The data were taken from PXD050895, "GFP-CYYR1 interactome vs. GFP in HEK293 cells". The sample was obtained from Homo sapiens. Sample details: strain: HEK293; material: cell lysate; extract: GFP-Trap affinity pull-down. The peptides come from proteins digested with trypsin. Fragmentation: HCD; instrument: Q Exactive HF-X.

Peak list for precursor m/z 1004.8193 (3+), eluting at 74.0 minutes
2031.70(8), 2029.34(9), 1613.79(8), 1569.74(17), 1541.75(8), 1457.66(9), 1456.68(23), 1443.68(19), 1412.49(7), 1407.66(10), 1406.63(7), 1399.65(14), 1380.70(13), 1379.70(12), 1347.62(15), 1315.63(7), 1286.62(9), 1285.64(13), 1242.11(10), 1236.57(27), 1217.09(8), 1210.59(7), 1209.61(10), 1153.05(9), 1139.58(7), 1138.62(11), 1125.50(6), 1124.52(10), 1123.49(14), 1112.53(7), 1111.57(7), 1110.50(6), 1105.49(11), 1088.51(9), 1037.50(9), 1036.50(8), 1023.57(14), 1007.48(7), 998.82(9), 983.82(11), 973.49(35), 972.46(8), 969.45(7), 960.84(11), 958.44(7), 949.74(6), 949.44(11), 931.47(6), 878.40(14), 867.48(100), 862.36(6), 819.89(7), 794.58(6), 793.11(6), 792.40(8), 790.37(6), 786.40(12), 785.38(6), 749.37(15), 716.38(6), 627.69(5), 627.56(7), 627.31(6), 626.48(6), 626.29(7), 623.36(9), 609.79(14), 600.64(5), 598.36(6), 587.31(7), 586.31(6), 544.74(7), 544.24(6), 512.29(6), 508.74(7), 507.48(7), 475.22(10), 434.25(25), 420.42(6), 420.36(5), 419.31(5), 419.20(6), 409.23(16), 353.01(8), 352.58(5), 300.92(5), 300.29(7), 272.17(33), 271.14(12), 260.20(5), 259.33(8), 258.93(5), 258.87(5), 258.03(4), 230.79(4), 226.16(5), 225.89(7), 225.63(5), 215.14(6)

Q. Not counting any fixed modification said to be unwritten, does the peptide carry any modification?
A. Yes, it is modified: oxidation on M17.

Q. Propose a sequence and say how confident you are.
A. RNDSIYEASSLYGISAM[+15.9949]DGVPFTLHPR, 99%

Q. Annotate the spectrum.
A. 215.14 (int TL), 272.17 (y2), 409.23 (y3), 434.25 (y7++), 475.22 (b8++), 512.29 (y9++), 609.79 (b11-H2O++), 623.36 (y5), 749.37 (b6), 785.38 (b14++), 819.89 (b15-H2O++), 867.48 (y7), 878.40 (b7), 949.44 (b8), 998.82 (precursor-H2O+++), 1023.57 (y9), 1105.49 (b10-H2O), 1123.49 (b10), 1138.62 (y10), 1236.57 (b11), 1285.64 (y11), 1379.70 (y13-CH4SO), 1380.70 (y13-CH4SO isotope), 1399.65 (b12), 1443.68 (y13), 1456.68 (b13), 1541.75 (a14), 1569.74 (b14), 1613.79 (y15)

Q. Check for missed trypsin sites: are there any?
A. The missed-cleavage count is 1, with no cut after R1.